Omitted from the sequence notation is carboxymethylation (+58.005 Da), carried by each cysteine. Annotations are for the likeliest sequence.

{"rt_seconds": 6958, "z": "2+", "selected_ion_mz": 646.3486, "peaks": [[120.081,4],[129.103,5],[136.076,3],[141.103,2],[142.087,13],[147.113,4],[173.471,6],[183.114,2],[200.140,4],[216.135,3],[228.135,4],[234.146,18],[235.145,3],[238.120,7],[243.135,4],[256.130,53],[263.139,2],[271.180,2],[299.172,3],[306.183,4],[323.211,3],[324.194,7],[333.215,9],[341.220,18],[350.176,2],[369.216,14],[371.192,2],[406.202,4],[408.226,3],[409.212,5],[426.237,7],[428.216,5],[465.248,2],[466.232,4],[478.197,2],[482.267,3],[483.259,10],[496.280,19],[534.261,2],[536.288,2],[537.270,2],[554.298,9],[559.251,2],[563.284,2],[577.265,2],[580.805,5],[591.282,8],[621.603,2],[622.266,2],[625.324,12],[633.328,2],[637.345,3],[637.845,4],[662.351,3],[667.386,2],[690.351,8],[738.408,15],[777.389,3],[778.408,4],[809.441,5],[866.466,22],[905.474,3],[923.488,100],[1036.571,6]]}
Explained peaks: y1 +K = 147.11; y2 +S = 234.15; y3 +V = 333.22; y4 +Y = 496.28; y5 +E = 625.32; y6 +L = 738.41; y7 +A = 809.44; y8 +G = 866.47; y9 +G = 923.49; y10 +I = 1036.57; b1 +[Formyl]-I = 142.09; b2 +N = 256.13; b3 +I = 369.22; b4 +G = 426.24; b5 +G = 483.26; b6 +A = 554.30; b7 +L = 667.39; y1-H2O = 129.10; y2-H2O = 216.14; y9-H2O = 905.47; b2-H2O = 238.12; b4-H2O = 408.23; b4-NH3 = 409.21; b5-H2O = 465.25; b5-NH3 = 466.23; b6-H2O = 536.29; b6-NH3 = 537.27; b8-H2O = 778.41; a2 = 228.14; a3 = 341.22; precursor-H2O(2+) = 637.35; precursor-NH3(2+) = 637.85; YV-CO internal = 235.15; LE internal = 243.14; YV internal = 263.14; IGGA internal = 299.17; YVS internal = 350.18; GALE internal = 371.19; LEY internal = 406.20; imm. Y = 136.08
Suggested sequence: [Formyl]-INIGGALEYVSK, probability 0.75

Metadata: Biological source: Sus scrofa. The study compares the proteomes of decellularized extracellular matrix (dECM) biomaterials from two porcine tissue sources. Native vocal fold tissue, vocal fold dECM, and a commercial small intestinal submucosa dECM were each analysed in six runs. Recorded for this sample: material: vocal fold; treatment: decellularized. Protein cleavage by trypsin. MS used: Orbitrap Fusion.